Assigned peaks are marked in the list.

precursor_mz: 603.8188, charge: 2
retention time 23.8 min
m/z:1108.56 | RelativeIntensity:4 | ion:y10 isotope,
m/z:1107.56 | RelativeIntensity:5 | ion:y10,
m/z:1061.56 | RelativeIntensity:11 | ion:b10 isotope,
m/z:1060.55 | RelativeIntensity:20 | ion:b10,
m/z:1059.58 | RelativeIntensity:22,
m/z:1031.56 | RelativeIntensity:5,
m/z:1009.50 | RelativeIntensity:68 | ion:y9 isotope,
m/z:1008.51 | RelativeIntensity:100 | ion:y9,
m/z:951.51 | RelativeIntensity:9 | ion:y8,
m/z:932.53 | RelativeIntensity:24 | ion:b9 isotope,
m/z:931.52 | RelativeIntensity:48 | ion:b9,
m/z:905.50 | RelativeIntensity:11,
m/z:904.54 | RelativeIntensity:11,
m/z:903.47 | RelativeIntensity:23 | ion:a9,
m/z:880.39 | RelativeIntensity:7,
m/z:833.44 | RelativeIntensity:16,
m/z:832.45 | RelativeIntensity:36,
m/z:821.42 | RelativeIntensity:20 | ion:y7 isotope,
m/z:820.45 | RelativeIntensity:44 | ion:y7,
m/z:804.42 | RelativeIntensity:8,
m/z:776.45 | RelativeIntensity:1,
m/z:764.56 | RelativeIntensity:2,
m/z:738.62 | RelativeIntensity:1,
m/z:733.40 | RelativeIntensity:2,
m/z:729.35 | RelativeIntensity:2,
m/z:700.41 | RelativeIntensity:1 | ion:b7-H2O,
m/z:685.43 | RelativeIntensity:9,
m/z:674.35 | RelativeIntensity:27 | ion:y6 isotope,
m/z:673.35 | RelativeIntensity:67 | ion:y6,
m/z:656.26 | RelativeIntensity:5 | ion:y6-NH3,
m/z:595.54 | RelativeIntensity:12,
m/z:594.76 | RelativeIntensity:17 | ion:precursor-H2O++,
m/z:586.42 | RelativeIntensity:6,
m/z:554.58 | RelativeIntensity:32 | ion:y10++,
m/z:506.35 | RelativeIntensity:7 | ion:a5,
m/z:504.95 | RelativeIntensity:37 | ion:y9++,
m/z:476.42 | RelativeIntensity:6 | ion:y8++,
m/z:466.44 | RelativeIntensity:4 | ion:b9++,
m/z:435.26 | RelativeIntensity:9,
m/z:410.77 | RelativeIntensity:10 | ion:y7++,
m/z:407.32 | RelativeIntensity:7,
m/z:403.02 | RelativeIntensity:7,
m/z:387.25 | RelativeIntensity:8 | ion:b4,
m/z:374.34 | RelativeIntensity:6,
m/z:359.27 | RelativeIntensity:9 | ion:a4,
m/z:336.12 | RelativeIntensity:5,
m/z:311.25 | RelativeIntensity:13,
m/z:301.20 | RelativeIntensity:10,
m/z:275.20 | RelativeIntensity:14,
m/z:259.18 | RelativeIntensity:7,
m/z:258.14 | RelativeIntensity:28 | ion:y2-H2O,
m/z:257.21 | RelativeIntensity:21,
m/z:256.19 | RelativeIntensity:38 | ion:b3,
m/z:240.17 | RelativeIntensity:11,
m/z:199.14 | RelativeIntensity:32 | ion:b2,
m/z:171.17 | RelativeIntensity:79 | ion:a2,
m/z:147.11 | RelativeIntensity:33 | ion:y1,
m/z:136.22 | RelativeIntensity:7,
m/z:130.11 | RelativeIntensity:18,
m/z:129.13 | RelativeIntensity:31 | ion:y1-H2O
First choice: VVGMFPSRGEK (0.98)
Chemical formula: C53H87N15O15S
Theoretical neutral mass: 1205.6227 Da
Intensity explained: 75%
Backbone bonds with an ion: 7 of 10
Taxon: Homo sapiens
Neutral mass: 1205.623 Da

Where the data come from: The origin of the sample is Homo sapiens. GFP-Trap pull-down from transfected HEK cell lysates, on-bead trypsin/LysC digestion, C18 StageTip desalting; nanoLC C18 50 cm, 100 min gradient, Orbitrap Fusion with HCD and ion-trap MS/MS; Sequest HT/Proteome Discoverer search results (.msf). Conditions of this sample: strain: HEK; material: cell lysate; extract: GFP-Trap immunoprecipitation, on-bead trypsin/LysC digest; time: 2 days after transfection. Proteins were proteolysed with trypsin. These are HCD spectra acquired on Orbitrap Fusion. Fragment masses are of low resolution, good to about 0.5 m/z.